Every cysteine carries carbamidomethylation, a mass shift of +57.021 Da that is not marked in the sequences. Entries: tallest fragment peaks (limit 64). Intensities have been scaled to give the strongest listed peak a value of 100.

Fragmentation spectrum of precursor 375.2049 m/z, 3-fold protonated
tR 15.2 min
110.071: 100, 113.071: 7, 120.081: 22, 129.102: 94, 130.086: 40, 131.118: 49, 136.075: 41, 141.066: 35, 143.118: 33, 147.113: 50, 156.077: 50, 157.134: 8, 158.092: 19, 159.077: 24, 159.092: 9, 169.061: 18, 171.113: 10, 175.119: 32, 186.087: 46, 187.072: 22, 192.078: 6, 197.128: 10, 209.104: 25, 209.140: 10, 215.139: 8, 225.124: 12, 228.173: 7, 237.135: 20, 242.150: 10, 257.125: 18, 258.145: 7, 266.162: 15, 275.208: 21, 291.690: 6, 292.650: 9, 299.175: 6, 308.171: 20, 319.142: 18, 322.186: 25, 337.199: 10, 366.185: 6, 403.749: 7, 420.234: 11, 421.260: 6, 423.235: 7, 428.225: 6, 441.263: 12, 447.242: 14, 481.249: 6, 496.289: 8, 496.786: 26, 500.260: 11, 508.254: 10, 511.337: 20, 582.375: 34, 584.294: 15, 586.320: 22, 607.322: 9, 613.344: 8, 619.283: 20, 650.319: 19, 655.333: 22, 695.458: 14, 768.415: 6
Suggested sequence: VANALAHKYH [0.98]
Chemical formula: C51H78N16O13; Calculated monoisotopic mass: 1122.5934 Da; Precursor error: -0.5 ppm; Matched intensity: 29%; Backbone bonds with an ion: 7 of 9; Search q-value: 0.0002; Cleavage: one end was not made by the enzyme
Identified fragments:
110.071	imm(H)
156.077	y1
136.075	imm(Y)
143.118	a2
322.186	LAH internal
655.333	y5
257.125	ANA internal
319.142	y2
584.294	y4
420.234	y7++
500.260	AHKY internal
171.113	b2
337.199	AHK internal
292.650	y4++
768.415	y6

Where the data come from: The sample analysed here came from Homo sapiens. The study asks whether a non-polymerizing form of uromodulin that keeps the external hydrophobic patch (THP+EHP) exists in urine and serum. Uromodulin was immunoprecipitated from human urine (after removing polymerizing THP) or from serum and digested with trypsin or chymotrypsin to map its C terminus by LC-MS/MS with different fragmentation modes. Sample conditions: material: urine; method: Orbitrap Exploris 480, FAIMS 3 compensation voltages, 180 min gradient. The sample was digested using trypsin. Fragmentation by HCD.